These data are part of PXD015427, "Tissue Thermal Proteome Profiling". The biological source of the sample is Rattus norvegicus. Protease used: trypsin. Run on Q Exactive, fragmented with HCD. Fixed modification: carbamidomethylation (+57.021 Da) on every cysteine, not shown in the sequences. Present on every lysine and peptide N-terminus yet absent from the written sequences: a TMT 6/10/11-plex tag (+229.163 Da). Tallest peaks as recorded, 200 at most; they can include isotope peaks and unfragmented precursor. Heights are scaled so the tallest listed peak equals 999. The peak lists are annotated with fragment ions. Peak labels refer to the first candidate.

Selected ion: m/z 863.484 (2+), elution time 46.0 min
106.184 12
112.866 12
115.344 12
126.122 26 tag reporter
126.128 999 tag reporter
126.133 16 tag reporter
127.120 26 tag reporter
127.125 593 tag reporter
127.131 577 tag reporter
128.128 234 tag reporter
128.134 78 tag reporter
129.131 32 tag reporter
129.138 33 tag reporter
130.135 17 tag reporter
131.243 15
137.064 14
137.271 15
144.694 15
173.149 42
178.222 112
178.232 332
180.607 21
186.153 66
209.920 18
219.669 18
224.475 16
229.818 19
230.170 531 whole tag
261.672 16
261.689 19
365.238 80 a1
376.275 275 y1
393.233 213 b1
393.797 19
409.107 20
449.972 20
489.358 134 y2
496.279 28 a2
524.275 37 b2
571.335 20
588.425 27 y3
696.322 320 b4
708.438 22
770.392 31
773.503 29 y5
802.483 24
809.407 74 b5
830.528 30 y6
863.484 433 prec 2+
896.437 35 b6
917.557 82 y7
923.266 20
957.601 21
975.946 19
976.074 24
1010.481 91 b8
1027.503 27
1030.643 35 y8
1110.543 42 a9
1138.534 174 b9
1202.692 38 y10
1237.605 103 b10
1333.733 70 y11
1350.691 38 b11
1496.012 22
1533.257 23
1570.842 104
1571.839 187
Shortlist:
  YMGDLSGGQVLK: very strong
PTMs: only the fixed ones
Chemical formula: C71[13C]8H130N16[15N]2O22S
Monoisotopic mass: 1724.9537 Da
Explained intensity: 80%
Backbone bonds with an ion: 10 of 11
Species: Rattus norvegicus
Measured neutral mass: 1724.953 Da